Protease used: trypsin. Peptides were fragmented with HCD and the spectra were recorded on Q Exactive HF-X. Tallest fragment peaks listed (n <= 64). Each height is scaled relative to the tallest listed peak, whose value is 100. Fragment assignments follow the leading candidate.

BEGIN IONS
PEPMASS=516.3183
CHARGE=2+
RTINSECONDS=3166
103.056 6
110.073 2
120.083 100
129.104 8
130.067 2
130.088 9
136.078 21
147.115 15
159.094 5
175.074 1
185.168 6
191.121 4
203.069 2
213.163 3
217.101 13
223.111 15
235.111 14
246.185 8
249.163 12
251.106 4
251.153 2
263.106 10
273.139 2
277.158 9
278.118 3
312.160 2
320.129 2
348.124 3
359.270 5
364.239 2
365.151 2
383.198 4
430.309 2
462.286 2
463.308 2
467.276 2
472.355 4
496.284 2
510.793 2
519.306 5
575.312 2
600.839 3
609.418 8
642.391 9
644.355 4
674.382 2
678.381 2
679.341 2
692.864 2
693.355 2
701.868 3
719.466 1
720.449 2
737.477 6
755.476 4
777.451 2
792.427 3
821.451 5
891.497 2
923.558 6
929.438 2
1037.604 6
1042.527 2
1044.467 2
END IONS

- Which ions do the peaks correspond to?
  147.12,y1
430.31,y4
642.39,y6
755.48,y7
277.16,b2
129.10,y1-H2O
130.09,y1-NH3
249.16,a2
312.16,int. PDV
383.20,int. PDVA
496.28,int. PDVAI
136.08,immonium Y

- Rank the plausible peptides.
  LYIPDVAIK
Confidence: probable
Apparently also in the isolation window: FDSYNWQHLLVK (3+), giving y2 246.19, b2 263.11, y3 359.27, y4 472.36, y5 609.42, y6 737.48, y7 923.56, y8 1037.60